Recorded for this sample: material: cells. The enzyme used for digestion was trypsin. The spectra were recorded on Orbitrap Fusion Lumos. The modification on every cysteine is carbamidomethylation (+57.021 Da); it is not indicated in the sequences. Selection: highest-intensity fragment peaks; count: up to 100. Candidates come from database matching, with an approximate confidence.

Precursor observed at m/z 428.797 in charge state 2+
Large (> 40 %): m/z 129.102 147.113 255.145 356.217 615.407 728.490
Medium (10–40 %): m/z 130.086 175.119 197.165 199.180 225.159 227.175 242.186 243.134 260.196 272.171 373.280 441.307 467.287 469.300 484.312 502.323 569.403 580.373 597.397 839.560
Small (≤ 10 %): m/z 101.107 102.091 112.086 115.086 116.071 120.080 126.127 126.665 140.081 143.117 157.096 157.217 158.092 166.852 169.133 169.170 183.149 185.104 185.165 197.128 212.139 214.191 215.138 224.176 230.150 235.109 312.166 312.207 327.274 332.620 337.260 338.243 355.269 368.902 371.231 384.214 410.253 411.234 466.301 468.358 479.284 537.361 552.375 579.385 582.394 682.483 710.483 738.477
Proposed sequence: KLLEIIK (confidence 0.50); KILEILK (confidence 0.50)
The I/L forms fit the peaks equally well.
Measured neutral mass: 855.579 Da
What each peak is for the first candidate:
m/z 101.107: a1
m/z 129.102: y1-H2O
m/z 130.086: y1-NH3
m/z 147.113: y1
m/z 199.180: int(LL-CO)
m/z 214.191: a2
m/z 215.138: int(LE-CO)
m/z 224.176: b2-H2O
m/z 225.159: b2-NH3
m/z 227.175: int(LL)
m/z 242.186: b2
m/z 243.134: int(LE)
m/z 260.196: y2
m/z 327.274: a3
m/z 337.260: b3-H2O
m/z 338.243: b3-NH3
m/z 355.269: b3
m/z 356.217: int(LLE)
m/z 373.280: y3
m/z 466.301: b4-H2O
m/z 467.287: b4-NH3
m/z 469.300: int(LLEI)
m/z 484.312: b4
m/z 502.323: y4
m/z 569.403: a5
m/z 579.385: b5-H2O
m/z 580.373: b5-NH3
m/z 597.397: b5
m/z 615.407: y5
m/z 682.483: a6
m/z 710.483: b6
m/z 728.490: y6